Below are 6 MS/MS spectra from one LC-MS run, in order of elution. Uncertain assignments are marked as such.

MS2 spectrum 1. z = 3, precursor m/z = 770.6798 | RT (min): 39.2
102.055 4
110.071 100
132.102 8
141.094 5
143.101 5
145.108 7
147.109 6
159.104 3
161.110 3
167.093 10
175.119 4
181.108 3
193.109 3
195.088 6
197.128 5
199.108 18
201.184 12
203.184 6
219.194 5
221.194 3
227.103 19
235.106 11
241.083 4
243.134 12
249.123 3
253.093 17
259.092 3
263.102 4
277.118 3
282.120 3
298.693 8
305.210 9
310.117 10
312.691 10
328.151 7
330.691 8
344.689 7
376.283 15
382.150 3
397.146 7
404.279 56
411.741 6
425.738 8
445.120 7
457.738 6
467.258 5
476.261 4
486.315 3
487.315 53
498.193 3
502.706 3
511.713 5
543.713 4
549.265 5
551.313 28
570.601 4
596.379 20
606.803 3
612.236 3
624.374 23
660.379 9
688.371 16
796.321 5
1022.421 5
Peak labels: none
Rank 1: no reliable match

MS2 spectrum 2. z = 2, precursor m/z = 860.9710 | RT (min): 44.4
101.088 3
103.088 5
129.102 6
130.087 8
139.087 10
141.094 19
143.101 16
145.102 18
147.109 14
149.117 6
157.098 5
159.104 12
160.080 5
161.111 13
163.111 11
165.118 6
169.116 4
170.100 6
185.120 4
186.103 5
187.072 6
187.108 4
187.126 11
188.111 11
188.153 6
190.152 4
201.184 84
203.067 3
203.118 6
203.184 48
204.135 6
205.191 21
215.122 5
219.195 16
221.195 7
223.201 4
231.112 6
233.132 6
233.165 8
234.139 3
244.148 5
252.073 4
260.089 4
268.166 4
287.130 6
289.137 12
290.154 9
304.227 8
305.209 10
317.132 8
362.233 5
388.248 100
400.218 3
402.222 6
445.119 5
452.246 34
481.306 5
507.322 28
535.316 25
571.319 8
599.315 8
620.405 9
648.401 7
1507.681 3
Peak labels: [(452.246, "b1"), (599.315, "b2"), (535.316, "b2-CH4SO"), (648.401, "b3-CH4SO"), (571.319, "a2"), (305.209, "intact tag")]
Rank 1: [+304.2054]-M[+15.9949]FILSDGEGK[+304.2054] - uncertain

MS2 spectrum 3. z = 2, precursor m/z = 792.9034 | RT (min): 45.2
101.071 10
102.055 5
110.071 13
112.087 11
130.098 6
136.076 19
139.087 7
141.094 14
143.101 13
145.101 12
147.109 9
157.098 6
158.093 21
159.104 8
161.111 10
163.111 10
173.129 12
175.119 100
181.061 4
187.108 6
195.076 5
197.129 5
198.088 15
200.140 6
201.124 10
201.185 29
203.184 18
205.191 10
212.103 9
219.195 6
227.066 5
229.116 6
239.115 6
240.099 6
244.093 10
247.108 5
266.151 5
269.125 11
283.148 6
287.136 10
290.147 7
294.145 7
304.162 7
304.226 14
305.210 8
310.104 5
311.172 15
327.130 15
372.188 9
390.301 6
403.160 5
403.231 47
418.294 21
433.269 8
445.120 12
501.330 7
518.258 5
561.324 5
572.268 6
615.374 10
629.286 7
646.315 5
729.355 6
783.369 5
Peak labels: [(175.119, "y1"), (304.162, "y2"), (403.231, "y3"), (518.258, "y4"), (646.315, "y5"), (418.294, "b1"), (158.093, "y1-NH3"), (287.136, "y2-NH3"), (629.286, "y5-NH3"), (729.355, "y6-CH4SO"), (501.330, "b2-CH4SO"), (615.374, "b3-CH4SO"), (390.301, "a1"), (101.071, "immonium Q"), (102.055, "immonium E"), (112.087, "immonium R-NH3"), (305.210, "intact tag")]
Rank 1: [+304.2054]-LM[+15.9949]NLM[+15.9949]QDVER - secure
Mods: an iTRAQ 8-plex tag on the N-terminus, oxidation on M2 and oxidation on M5
Share of listed intensity explained: 40%

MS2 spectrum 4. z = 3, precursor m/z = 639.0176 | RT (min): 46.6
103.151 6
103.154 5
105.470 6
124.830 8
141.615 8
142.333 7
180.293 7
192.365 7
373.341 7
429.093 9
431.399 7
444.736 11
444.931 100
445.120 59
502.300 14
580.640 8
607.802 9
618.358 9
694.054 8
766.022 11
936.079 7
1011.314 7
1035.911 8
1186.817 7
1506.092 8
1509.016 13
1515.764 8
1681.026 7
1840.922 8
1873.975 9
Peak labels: none
Rank 1: unassigned

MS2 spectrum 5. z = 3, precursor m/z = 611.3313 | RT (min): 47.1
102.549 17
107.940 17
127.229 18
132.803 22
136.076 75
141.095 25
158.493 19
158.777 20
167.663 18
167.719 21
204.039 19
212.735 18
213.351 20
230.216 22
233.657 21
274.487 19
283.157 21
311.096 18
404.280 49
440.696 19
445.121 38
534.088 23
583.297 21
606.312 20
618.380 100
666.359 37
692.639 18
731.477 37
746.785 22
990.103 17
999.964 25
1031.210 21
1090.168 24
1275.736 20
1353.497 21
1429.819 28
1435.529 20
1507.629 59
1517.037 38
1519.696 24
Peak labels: none
Rank 1: unidentified

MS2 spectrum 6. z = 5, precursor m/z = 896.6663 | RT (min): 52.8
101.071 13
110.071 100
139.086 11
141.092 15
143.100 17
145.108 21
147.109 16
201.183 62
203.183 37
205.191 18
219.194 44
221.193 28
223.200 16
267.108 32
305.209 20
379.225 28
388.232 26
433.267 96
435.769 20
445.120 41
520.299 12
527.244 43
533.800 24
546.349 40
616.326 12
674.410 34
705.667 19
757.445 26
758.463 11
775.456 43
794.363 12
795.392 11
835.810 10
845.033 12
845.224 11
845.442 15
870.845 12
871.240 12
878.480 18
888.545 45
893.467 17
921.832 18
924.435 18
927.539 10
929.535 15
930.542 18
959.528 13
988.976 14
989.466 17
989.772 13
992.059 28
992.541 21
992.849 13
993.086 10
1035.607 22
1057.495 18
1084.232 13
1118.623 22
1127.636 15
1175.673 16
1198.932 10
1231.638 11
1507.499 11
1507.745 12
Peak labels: none
Rank 1: no peptide assigned

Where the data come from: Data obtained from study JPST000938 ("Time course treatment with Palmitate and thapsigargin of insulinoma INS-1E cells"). Organism of origin: Rattus rattus. Recorded for this sample: material: INS-1E insulinoma cells; strain: INS-1E. Proteins were proteolysed with trypsin. MS/MS on LTQ Orbitrap Velos, fragmentation by HCD.